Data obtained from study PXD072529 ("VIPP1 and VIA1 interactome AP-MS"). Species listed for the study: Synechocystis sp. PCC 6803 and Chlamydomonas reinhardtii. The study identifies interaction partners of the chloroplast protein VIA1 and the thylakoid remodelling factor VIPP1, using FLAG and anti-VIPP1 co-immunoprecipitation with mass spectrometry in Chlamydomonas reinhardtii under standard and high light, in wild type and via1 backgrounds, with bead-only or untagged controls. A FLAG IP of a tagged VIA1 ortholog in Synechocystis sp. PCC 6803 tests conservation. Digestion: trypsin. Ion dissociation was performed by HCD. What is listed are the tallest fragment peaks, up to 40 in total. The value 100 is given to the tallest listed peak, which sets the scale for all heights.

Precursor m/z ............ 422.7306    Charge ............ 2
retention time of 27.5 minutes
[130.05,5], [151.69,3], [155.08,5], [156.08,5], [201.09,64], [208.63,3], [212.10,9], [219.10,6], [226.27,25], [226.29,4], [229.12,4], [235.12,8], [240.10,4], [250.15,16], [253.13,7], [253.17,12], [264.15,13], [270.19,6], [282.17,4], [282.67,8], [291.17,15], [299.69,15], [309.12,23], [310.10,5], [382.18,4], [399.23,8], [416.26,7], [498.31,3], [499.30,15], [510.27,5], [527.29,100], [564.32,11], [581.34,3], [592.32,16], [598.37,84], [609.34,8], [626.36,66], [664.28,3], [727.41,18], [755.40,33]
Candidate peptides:
- LREQVEA (prob. 99%)
Modifications: none; Chemical formula: C35H61N11O13; Monoisotopic mass: 843.4450 Da; Precursor error: +1.9 ppm; Protein match: Uncharacterized protein (CHLRE_06g257150v5, A8HY08); Measured neutral mass: 843.447 Da; Stretches of unproven order: L1-R2
Peak annotations:
[130.05,5] (n/a), [151.69,3] (n/a), [155.08,5] (n/a), [156.08,5] (n/a), [201.09,64] (y2-H2O), [208.63,3] (n/a), [212.10,9] (n/a), [219.10,6] (y2), [226.27,25] (n/a), [226.29,4] (n/a), [229.12,4] (VE internal), [235.12,8] (n/a), [240.10,4] (n/a), [250.15,16] (n/a), [253.13,7] (n/a), [253.17,12] (b2-NH3), [264.15,13] (b4++), [270.19,6] (b2), [282.17,4] (n/a), [282.67,8] (n/a), [291.17,15] (n/a), [299.69,15] (n/a), [309.12,23] (n/a), [310.10,5] (n/a), [382.18,4] (n/a), [399.23,8] (b3), [416.26,7] (n/a), [498.31,3] (n/a), [499.30,15] (a4), [510.27,5] (b4-NH3), [527.29,100] (b4), [564.32,11] (n/a), [581.34,3] (n/a), [592.32,16] (n/a), [598.37,84] (a5), [609.34,8] (b5-NH3), [626.36,66] (b5), [664.28,3] (n/a), [727.41,18] (a6), [755.40,33] (b6)